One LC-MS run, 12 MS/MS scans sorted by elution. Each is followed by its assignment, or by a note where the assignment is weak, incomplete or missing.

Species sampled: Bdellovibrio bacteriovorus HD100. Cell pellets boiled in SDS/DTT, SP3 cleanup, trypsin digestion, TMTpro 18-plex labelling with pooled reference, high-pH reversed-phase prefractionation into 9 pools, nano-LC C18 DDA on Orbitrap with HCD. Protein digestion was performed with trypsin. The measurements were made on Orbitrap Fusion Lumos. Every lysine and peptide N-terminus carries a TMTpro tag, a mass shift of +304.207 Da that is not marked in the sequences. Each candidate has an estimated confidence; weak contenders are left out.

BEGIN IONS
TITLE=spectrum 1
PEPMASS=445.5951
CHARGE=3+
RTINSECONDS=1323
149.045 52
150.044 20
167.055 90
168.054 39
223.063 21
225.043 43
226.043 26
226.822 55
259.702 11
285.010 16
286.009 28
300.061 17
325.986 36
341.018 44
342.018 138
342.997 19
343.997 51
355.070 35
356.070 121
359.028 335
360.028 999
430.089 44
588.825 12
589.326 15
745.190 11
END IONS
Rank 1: no confident match
Observed mass: 1333.763 Da

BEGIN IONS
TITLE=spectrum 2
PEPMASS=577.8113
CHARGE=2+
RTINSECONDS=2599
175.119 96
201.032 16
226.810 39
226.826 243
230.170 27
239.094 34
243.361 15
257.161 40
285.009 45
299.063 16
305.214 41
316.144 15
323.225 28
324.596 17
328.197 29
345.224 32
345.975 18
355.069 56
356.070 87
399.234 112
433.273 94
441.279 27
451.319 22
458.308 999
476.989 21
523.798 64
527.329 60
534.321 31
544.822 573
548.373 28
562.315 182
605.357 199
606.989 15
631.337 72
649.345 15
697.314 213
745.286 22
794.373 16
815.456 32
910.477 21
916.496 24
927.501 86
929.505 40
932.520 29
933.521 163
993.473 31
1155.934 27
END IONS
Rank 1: no reliable match
Observed mass: 1153.608 Da

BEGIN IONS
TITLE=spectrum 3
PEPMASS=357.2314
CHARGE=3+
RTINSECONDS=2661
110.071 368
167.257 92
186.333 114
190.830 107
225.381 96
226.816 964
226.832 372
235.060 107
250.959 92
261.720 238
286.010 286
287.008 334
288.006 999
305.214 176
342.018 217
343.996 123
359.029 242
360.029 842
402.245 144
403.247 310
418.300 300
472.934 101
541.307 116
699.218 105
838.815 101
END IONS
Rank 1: no confident match
Observed mass: 1068.672 Da

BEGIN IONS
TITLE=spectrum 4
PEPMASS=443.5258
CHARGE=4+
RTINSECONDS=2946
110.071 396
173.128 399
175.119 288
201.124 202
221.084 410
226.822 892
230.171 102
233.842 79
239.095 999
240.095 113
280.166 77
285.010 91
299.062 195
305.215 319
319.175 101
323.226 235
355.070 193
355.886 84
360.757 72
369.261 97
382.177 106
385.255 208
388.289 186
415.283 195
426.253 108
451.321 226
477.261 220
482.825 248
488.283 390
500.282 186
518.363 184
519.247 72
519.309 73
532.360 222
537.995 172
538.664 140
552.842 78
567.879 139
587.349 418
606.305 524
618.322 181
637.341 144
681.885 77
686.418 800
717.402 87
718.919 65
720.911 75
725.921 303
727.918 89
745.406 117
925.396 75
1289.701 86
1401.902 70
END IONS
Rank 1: KARVAYEAVR
How sure: low, 50%
Runners-up: none in contention
Observed mass: 1770.074 Da
What each peak is: 175.119 y1 | 637.341 y5 | 319.175 y5++ | 369.261 b1++ | 482.825 b3++ | 532.360 b4++ | 567.879 b5++ | 305.215 cleaved tag

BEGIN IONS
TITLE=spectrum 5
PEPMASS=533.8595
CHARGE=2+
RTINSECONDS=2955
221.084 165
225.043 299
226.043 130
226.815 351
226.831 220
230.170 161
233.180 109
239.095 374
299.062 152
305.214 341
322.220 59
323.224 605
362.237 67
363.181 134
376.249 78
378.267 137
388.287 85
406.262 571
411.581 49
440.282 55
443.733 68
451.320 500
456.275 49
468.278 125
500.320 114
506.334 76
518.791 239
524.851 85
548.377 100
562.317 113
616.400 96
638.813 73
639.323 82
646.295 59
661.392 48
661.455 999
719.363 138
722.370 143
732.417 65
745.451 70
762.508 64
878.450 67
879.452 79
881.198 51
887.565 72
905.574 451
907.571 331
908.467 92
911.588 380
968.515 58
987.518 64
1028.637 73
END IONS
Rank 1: no peptide assigned
Observed mass: 1065.704 Da

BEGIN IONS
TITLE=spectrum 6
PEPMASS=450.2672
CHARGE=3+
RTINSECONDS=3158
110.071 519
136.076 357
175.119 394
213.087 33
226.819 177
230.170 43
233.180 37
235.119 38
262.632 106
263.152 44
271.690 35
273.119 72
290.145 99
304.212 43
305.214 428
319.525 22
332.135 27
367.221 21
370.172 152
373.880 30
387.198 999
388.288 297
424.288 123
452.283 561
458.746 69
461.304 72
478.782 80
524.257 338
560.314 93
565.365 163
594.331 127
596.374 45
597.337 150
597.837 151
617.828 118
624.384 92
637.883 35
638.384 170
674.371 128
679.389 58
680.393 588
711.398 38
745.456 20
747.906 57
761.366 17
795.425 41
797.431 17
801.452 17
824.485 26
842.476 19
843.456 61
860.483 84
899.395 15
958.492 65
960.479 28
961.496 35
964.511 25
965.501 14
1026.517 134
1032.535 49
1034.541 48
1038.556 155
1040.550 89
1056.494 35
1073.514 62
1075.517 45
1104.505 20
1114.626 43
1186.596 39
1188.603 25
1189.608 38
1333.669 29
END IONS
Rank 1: unknown
Observed mass: 1347.780 Da

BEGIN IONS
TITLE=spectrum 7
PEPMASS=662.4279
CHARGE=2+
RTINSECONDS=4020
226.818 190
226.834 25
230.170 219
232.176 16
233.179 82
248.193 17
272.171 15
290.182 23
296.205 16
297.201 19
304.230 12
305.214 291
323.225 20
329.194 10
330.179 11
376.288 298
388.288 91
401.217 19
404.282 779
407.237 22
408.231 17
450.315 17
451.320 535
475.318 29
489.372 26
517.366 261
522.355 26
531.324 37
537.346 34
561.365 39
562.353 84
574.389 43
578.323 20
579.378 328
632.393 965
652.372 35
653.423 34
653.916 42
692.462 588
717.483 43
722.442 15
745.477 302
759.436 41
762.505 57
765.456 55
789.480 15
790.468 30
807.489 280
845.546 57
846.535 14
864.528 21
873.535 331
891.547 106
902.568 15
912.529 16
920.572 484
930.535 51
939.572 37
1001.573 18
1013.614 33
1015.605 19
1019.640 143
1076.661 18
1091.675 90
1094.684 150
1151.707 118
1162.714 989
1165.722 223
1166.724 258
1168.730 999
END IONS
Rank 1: not identified
Observed mass: 1322.841 Da

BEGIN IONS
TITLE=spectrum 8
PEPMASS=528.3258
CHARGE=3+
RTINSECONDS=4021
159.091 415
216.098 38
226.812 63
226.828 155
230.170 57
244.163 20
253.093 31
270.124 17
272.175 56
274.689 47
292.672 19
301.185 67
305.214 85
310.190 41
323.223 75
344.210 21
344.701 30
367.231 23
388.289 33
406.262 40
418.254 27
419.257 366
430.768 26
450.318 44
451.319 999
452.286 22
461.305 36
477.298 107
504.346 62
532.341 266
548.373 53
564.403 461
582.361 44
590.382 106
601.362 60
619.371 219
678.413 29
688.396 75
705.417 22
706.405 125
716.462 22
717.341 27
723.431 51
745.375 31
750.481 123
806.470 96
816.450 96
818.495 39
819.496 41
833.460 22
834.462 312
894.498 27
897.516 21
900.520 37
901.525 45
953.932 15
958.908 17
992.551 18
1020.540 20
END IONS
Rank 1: not identified
Observed mass: 1581.956 Da

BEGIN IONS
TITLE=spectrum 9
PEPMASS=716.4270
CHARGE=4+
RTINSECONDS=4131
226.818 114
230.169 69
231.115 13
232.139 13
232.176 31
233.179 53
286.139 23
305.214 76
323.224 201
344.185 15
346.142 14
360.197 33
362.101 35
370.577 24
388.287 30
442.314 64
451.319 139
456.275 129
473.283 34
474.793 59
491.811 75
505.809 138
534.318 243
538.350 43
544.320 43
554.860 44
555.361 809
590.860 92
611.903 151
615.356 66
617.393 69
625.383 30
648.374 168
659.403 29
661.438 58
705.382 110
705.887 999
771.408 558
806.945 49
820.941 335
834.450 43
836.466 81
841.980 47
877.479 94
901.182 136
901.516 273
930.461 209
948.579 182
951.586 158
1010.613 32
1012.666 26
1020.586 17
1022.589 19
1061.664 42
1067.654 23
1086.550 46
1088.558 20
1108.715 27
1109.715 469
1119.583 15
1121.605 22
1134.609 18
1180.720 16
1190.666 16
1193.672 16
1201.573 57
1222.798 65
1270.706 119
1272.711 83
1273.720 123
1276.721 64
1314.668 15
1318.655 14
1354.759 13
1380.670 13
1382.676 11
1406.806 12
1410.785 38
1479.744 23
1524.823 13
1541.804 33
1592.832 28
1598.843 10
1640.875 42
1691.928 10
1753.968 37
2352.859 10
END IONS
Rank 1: no peptide assigned
Observed mass: 2861.679 Da
Several fragments fit a peptide of similar m/z: DTTTIIDGVGEEAAIQGR (3+, m/z 717.38): 232.139 y2 | 360.197 y3 | 473.283 y4 | 544.320 y5 | 615.356 y6 | 836.466 b5 | 930.461 y9 | 1086.550 y11 | 1121.605 b8 | 1201.573 y12 | 1314.668 y13

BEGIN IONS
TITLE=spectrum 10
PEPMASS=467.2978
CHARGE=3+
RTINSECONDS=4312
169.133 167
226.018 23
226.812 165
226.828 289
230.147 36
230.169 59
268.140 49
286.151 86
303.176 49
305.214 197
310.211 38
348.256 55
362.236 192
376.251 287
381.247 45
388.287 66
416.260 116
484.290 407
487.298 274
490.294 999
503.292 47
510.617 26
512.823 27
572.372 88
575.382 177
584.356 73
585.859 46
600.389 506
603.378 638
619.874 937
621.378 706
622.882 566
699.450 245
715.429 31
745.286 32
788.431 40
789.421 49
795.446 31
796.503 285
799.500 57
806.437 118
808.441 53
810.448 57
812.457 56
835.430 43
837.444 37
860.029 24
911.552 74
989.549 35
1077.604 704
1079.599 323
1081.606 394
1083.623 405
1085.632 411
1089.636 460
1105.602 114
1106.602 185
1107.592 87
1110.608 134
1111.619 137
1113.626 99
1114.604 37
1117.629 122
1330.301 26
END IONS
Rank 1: no confident match
Observed mass: 1398.872 Da

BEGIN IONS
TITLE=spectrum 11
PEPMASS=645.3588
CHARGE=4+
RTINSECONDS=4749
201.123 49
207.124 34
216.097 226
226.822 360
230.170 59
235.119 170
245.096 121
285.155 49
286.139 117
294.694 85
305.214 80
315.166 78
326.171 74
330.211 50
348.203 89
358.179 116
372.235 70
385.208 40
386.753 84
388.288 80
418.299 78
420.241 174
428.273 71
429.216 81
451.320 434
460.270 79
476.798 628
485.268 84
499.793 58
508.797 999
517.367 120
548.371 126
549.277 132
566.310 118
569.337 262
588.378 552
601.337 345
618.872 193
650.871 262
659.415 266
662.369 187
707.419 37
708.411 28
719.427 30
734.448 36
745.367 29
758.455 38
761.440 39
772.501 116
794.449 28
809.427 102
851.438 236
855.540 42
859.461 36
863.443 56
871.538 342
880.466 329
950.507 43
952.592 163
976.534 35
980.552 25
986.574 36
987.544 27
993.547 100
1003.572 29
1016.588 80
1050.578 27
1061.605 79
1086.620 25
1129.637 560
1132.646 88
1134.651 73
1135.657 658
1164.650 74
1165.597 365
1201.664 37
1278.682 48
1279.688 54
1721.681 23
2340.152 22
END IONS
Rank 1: no peptide assigned
Observed mass: 2577.406 Da

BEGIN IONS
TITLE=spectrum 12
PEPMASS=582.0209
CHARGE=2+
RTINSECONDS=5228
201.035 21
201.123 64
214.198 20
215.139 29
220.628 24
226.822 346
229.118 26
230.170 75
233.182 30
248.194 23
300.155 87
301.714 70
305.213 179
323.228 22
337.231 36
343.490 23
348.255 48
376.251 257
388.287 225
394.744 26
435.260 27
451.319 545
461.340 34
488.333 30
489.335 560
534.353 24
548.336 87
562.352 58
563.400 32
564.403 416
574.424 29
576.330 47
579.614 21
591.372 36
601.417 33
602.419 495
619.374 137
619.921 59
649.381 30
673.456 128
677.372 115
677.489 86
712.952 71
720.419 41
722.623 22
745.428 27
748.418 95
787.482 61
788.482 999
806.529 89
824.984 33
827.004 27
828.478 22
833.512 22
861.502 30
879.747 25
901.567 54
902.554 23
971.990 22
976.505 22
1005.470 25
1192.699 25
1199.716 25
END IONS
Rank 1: no confident match
Observed mass: 1162.027 Da
Several fragments fit a peptide of similar m/z: ALLADIADKELLK (4+, m/z 582.12): 451.319 y1 | 489.335 b2 | 564.403 y2 | 602.419 b3 | 673.456 b4 | 677.489 y3 | 788.482 b5 | 806.529 y4 | 901.567 b6